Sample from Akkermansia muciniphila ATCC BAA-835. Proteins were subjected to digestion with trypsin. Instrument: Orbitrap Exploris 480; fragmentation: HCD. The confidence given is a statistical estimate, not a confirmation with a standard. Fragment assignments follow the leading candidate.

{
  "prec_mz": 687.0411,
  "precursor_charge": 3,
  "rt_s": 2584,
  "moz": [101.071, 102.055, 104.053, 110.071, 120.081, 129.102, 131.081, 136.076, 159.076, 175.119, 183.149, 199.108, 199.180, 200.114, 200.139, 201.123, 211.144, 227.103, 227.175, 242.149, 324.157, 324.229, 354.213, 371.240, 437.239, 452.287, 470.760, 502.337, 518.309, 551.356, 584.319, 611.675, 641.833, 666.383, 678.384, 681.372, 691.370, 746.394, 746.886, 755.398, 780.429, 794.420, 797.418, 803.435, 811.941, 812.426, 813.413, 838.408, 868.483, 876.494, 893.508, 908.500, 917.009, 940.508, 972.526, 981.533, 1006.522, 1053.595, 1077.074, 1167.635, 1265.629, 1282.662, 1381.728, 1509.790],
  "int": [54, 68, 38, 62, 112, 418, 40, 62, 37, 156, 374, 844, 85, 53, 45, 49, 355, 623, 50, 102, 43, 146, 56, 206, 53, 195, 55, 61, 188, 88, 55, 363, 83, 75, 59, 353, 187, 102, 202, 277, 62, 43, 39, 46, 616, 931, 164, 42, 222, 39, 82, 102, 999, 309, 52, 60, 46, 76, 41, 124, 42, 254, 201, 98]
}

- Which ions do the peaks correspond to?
  y1 = 175.119; y3 = 371.240; y4 = 518.309; y5 = 681.372; y7 = 940.508; y7 2+ = 470.760; y8 = 1053.595; y9 = 1167.635; y9 2+ = 584.319; y10 = 1282.662; y10 2+ = 641.833; y11 = 1381.728; y11 2+ = 691.370; y12 = 1509.790; y12 2+ = 755.398; y13 2+ = 811.941; y14 2+ = 868.483; y15 2+ = 917.009; y15 3+ = 611.675; y16 2+ = 981.533; b2 = 227.103; b3 = 324.157; b4 = 437.239; b6 = 678.384; b9 = 1006.522; y3-NH3 = 354.213; y10-NH3 = 1265.629; y12-H2O 2+ = 746.394; y12-NH3 2+ = 746.886; y15-NH3 2+ = 908.500; y16-H2O 2+ = 972.526; a2 = 199.108; int. PL-CO = 183.149; int. LL-CO = 199.180; int. PL = 211.144; int. LL = 227.175; int. LQ = 242.149; int. PLL = 324.229; int. PLLQ = 452.287; int. PLLQV = 551.356; int. PLLQVD = 666.383; imm. Q = 101.071; imm. E = 102.055; imm. M = 104.053; imm. F = 120.081; imm. Y = 136.076

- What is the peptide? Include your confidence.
  PEPLLQVDNLKMYFPVR (confident)